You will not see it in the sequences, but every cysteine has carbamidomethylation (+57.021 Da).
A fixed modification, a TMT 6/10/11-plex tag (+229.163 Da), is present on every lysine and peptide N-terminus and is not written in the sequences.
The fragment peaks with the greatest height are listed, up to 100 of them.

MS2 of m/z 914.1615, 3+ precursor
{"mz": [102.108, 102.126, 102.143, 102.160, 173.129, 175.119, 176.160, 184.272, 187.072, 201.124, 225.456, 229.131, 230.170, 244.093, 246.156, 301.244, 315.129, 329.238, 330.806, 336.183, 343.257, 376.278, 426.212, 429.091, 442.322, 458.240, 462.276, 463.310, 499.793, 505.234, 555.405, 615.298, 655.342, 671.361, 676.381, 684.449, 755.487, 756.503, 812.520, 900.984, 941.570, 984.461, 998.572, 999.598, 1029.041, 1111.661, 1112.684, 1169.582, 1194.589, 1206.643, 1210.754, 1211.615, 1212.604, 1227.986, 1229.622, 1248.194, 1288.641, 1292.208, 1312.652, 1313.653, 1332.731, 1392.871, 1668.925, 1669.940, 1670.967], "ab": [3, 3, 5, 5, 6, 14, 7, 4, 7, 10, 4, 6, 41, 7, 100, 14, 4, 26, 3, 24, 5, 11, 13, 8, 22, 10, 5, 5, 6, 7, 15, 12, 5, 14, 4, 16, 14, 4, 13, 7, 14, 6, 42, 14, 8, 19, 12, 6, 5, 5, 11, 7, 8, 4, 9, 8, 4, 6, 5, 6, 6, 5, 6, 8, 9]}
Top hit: VLLEAGEGLVTVTPTTGSDGRPDAR
ID confidence: very high, 99%
Alternative assignments: -
Measured neutral mass: 2739.463 Da
Order not shown by the fragments: G6-G8, V10-T13, P14-D19, G20-R21, P22-D23
Explained peaks: 173.129: int(VT-28); 175.119: y1; 187.072: int(GE); 201.124: int(VT); 229.131: y2-17; 230.170: cleaved tag; 244.093: int(GEG); 246.156: y2; 301.244: a1; 315.129: int(AGEG); 329.238: b1; 336.183: y6(2+); 426.212: int(DGRP); 442.322: b2; 458.240: y4; 555.405: b3; 615.298: y12(2+); 671.361: y6; 684.449: b4; 755.487: b5; 998.572: b8; 1111.661: b9

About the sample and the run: The sample was taken from Rattus norvegicus. The study asks how glucose stimulation changes protein phosphorylation and kinase activity over time in insulin-secreting rat beta-cells. INS-1E cells were exposed to high glucose (16.7 mM) or kept at low glucose (2.5 mM) for 5, 30 and 60 min. Samples were TMT10plex-multiplexed, so each run holds several conditions, and both phospho-enriched and non-enriched fractions were analysed. The sample: strain: INS-1E; material: cell lysate; medium: Krebs-Ringer bicarbonate HEPES buffer; multiplexed conditions: high glucose 16.7 mM and low glucose 2.5 mM at 5, 30 and 60 min. Digestion of the proteins employed trypsin. Instrument | LTQ Orbitrap Elite.